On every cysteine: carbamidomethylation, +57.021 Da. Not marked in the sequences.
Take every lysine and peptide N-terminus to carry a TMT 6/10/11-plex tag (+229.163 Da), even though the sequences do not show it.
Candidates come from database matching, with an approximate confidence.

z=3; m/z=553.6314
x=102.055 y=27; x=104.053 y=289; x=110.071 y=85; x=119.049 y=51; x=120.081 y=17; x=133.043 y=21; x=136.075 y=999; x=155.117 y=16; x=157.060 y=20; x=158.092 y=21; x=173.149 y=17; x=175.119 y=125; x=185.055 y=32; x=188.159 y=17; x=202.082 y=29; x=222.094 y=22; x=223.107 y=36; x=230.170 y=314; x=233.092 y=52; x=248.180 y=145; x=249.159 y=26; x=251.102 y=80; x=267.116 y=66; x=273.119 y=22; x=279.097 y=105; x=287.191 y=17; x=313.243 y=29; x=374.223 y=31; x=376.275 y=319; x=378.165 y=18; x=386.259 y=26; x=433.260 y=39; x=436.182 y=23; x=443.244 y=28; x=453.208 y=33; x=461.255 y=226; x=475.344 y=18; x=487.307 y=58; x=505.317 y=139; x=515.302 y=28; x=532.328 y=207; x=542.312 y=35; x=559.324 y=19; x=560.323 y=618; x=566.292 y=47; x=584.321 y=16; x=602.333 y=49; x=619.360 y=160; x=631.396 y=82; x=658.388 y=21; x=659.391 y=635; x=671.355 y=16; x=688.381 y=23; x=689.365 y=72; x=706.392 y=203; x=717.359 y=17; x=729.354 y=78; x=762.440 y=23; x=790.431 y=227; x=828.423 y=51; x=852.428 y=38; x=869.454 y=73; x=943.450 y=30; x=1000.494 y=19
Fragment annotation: 136.075 -> immonium Y | 659.391 -> b5 | 560.323 -> b4 | 376.275 -> y1 | 230.170 -> tag ion | 104.053 -> immonium M | 790.431 -> b6 | 461.255 -> b3 | 532.328 -> a4 | 706.392 -> y4 | 619.360 -> y3 | 505.317 -> y2 | 631.396 -> a5 | 251.102 -> internal YS | 869.454 -> y5 | 689.365 -> y4-NH3 | 487.307 -> y2-H2O | 233.092 -> internal YS-H2O | 602.333 -> y3-NH3 | 433.260 -> a3 | 852.428 -> y5-NH3 | 223.107 -> internal YS-CO | 542.312 -> b4-H2O | 374.223 -> b2 | 202.082 -> internal SN | 443.244 -> b3-H2O | 102.055 -> immonium E | 762.440 -> a6 | 688.381 -> y4-H2O | 1000.494 -> y6 | 287.191 -> b1
Peptide matches:
- GSSVVMYSNEK | secure, 99%
Modifications: only the fixed ones
Formula: C66[13C]8H121N15[15N]2O23S
Theoretical neutral mass: 1657.8751 Da
Precursor mass error: -1.6 ppm
Share of listed intensity explained: 80%
Source protein: Sphingosine-1-phosphate lyase 1 (Sgpl1, Q8R0X7)
Location: 360-370
Taxon: Mus musculus
Precursor neutral mass: 1657.872 Da

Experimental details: Sampled organism(s): Mus musculus. The sample: material: primary lung fibroblasts; tmt channels: control, hypoosmotic, hyperosmotic, low temperature, high temperature (duplicates) mixed in one run. Protein digestion was performed with trypsin. The mass spectrometer used was Q Exactive, with HCD as the fragmentation method.